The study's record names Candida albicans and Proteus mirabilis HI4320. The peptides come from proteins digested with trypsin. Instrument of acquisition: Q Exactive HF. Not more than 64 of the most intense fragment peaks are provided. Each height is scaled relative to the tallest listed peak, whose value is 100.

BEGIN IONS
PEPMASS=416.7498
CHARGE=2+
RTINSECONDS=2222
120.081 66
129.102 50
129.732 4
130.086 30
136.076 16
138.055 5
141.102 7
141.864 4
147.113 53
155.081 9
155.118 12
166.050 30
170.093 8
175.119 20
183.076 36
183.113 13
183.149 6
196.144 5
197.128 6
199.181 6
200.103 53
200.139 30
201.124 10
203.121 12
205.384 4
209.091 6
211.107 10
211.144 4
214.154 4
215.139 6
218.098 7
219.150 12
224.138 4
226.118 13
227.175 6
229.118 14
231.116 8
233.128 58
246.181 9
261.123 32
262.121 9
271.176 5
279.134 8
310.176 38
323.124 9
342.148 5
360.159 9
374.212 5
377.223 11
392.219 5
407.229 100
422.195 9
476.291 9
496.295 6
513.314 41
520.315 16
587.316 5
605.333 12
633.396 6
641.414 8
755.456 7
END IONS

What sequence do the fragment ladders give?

The precursor has m/z 416.7498 and charge 2+, which gives a neutral mass of 831.485 Da.

y series, read from the C-terminus, starting from water plus a proton (19.018):
y1 147.113: +128.095 = K
y2 310.176: +163.063 = Y
y3 407.229: +97.053 = P
y4 520.315: +113.086 = L/I
y5 633.396: +113.081 = L/I
Whole peptide (MH+) minus the last y ion: 199.10 = maybe A + Q; order not shown

These singly charged ions give only part of the sequence: [199.10]LLPYK. Mass does not tell L from I, so L stands for either.

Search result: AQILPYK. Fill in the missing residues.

- AQ: calculated 199.096, observed 199.10
Whole peptide: calculated 831.485 Da, measured 831.485.

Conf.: 0.99
Peak identities: 147.113: y1 +K, 310.176: y2 +Y, 407.229: y3 +P, 520.315: y4 +L, 633.396: y5 +I, 200.103: b2 +AQ, 129.102: y1-H2O, 130.086: y1-NH3, 183.076: b2-NH3, 136.076: imm Y